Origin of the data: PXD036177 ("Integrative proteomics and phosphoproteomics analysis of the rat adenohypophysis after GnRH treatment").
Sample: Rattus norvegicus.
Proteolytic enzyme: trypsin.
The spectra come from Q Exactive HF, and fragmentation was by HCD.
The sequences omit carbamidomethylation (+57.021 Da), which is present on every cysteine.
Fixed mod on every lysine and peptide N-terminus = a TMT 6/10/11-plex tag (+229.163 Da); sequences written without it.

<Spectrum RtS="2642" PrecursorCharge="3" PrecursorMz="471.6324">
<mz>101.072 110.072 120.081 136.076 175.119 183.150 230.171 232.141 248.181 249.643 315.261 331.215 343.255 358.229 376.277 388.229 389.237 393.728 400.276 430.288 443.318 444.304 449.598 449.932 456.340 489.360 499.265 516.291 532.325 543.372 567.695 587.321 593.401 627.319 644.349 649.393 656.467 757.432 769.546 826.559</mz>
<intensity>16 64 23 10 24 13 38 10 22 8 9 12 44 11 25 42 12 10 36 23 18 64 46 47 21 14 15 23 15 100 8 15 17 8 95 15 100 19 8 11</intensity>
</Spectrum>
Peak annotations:
175.12,y1
232.14,y2
388.23,y4
516.29,y5
587.32,y6
644.35,y7
757.43,y8
331.22,b1
444.30,b2
543.37,b3
769.55,b5
826.56,b6
499.27,y5-NH3
627.32,y7-NH3
101.07,immonium Q
230.17,whole tag
Possible identities: {"TLVLIGAQGVGR": "secure"}
Modifications: only the fixed ones
Matched intensity: 45%
Measured neutral mass: 1411.875 Da
Order not shown by the fragments: G9-V10